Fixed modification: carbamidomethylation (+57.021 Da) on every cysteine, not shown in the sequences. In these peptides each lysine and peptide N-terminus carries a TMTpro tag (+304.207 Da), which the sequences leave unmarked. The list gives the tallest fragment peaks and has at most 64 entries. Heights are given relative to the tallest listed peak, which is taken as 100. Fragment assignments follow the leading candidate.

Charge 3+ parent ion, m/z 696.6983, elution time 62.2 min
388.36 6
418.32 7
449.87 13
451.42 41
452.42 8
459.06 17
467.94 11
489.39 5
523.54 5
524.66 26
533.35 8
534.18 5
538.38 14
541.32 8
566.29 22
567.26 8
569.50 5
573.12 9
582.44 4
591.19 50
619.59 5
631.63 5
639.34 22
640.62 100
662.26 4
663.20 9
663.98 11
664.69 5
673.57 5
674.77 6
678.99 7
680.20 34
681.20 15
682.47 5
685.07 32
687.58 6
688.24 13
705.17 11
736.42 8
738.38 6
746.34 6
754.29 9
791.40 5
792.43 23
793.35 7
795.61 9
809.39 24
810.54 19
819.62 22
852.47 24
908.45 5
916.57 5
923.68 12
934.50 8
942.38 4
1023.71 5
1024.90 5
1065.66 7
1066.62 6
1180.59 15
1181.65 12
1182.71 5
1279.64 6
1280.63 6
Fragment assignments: y1 (451.42) | y2 (566.29) | y3 (680.20) | y4 (809.39) | y5 (908.45) | y10++ (736.42) | b1 (418.32) | b2 (489.39) | b4 (746.34) | b6 (934.50) | b6++ (467.94) | b7 (1065.66) | b7++ (533.35) | b8 (1180.59) | b8++ (591.19) | b9 (1279.64) | b9++ (640.62) | b10++ (705.17) | b12++ (819.62) | b6-H2O (916.57) | y1 13C (452.42) | y2 13C (567.26) | y3 13C (681.20) | b7 13C (1066.62) | b8 13C (1181.65) | b9 13C (1280.63)
Best match: LAQESTMDVENDK (99%)
PTMs: only the fixed ones; Theoretical neutral mass: 2087.0702 Da; Precursor error: +1.4 ppm; Matched intensity: 54%; Backbone bonds with an ion: 11 of 12; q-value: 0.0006; Protein: Myosin-1 (Myh1, Q5SX40); Position in protein: 1068-1080; Measured neutral mass: 2087.073 Da

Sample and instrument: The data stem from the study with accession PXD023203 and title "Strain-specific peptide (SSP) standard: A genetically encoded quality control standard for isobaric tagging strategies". Taxon: Mus musculus. The proteins were cleaved with trypsin. Note that the data were acquired on Orbitrap Eclipse with CID fragmentation. Expect fragment mass errors of up to 0.5 m/z.